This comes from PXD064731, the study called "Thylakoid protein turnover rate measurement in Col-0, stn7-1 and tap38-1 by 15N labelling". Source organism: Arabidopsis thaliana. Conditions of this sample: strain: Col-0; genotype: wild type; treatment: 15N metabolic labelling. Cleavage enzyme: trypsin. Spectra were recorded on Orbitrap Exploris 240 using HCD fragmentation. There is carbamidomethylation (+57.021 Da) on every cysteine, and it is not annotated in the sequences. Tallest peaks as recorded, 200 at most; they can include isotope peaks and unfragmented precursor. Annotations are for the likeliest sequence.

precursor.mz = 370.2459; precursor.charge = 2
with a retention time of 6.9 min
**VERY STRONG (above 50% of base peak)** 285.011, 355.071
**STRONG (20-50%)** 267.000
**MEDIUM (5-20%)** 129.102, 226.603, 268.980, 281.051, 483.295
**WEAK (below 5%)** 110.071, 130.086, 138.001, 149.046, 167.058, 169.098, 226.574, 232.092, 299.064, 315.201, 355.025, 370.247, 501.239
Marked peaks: 129.102 = y(1)-18, 130.086 = y(1)-17, 315.201 = y(3), 370.247 = precursor^2, 483.295 = y(5)
Best match: KKPAPAK, fairly high
Modifications: none | Theoretical neutral mass: 738.4752 Da | Precursor error: +2.8 ppm | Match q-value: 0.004